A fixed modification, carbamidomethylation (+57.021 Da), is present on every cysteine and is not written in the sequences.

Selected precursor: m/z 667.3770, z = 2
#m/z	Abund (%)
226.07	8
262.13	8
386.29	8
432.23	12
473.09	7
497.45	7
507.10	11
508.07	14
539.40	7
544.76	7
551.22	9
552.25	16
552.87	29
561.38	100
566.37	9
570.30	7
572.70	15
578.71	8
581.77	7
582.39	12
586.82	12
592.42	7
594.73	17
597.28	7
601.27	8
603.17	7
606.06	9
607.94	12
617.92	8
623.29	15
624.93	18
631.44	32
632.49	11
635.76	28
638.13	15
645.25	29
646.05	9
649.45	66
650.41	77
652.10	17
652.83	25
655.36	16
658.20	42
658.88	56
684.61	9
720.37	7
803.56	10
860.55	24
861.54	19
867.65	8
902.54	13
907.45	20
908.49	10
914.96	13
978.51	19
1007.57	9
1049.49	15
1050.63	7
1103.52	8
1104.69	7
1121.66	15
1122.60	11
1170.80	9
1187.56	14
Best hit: VINFGNKELTAK, confident
Mods: none
Mass error: -0.5 ppm
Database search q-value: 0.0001
From protein: Thioredoxin reductase (trxB, P66010)
Residues: 94-105
Measured neutral mass: 1332.739 Da
Stretches of unproven order: L9-A11
Peak assignments:
432.23  y4
561.38  y5
617.92  y11^2+
645.25  b6
658.20  precursor-18^2+
803.56  y7
860.55  y8
902.54  b8
1007.57  y9
1103.52  y10-18
1121.66  y10
1122.60  y10 13C
1170.80  b11-17
1187.56  b11

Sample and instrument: Biological source: Staphylococcus aureus. Sample details: genotype: srtA deletion; treatment: albumin bait; extract: albumin pull-down. The sample was digested using trypsin. These are CID spectra acquired on LTQ Orbitrap Elite. Fragment masses are of low resolution, good to about 0.5 m/z.